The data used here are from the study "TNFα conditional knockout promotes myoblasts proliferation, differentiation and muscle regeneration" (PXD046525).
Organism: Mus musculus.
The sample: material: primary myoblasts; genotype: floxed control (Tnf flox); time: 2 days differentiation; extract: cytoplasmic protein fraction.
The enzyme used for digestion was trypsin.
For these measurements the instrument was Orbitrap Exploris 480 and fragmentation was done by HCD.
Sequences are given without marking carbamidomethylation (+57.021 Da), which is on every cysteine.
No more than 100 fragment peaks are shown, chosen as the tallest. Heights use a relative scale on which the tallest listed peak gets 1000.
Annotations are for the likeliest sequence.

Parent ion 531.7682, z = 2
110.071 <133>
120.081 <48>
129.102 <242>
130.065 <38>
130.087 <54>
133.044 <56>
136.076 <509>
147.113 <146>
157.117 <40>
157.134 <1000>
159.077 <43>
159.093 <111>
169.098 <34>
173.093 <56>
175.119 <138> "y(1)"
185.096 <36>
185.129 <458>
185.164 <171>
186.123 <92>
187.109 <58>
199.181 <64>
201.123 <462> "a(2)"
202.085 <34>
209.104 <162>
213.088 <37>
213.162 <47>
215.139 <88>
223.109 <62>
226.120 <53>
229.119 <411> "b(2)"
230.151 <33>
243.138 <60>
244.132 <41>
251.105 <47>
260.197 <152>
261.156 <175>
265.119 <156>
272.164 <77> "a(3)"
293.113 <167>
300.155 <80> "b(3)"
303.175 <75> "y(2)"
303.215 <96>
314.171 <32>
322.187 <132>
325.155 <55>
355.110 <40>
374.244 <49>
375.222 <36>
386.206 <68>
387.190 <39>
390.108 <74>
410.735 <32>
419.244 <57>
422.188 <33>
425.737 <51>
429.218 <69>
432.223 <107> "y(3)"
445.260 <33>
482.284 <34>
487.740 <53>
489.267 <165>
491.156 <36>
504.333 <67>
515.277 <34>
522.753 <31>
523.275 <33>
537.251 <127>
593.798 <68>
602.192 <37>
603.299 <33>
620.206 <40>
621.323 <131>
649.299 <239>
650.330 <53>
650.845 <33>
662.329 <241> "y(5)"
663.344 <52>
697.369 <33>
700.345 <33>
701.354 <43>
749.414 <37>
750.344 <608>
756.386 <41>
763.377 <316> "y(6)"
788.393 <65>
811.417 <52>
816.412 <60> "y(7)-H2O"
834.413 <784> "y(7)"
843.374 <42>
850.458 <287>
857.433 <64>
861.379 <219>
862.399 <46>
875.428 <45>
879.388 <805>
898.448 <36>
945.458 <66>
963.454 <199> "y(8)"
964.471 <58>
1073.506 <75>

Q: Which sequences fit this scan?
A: VEATMVEQR
Match probability: 99%
Looks chimeric with: ALETCGGDLK, charge 2, m/z 532.26; its peaks: 147.113 y(1), 185.129 b(2), 260.197 y(2), 314.171 b(3), 375.222 y(3), 489.267 y(5), 649.299 y(6), 750.344 y(7), 879.388 y(8)